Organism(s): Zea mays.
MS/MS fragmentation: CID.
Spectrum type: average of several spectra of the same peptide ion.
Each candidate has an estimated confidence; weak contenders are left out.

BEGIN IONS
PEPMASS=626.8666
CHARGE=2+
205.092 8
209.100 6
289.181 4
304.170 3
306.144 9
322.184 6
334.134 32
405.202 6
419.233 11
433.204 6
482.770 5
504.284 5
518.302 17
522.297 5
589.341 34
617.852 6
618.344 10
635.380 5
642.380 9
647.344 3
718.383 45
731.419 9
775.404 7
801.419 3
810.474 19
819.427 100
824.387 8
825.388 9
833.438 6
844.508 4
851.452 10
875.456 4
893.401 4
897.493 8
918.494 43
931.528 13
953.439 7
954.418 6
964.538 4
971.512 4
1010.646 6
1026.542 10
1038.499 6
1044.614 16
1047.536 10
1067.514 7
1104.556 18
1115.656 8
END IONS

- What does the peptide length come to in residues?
  Length: 12 residues.

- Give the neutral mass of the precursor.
  1251.719 Da = 2 × (m/z − 1.00728).

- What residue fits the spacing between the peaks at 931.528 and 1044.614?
  The match is leucine or isoleucine (L/I): gap 113.086, residue mass 113.084.

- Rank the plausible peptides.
  HALSIISEIAAK
Conf.: 0.99

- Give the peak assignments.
  b2 (209.100); y3 (289.181); b3-H2O (304.170); b3 (322.184); b9++ (482.770); b5-H2O (504.284); b5 (522.297); parent-H2O++ (617.852); y6 (618.344); b6 (635.380); y7 (731.419); b8-H2O (833.438); y8 (844.508); b8 (851.452); y9 (931.528); b9 (964.538); y10 (1044.614); y11 (1115.656)

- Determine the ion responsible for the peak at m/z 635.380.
  Identity of m/z 635.380: b6 - the first 6 residues (HALSII), charge 1+.

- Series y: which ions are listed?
  y3, y6, y7, y8, y9, y10 and y11.

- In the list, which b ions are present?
  b2, b3, b5, b6, b8 and b9.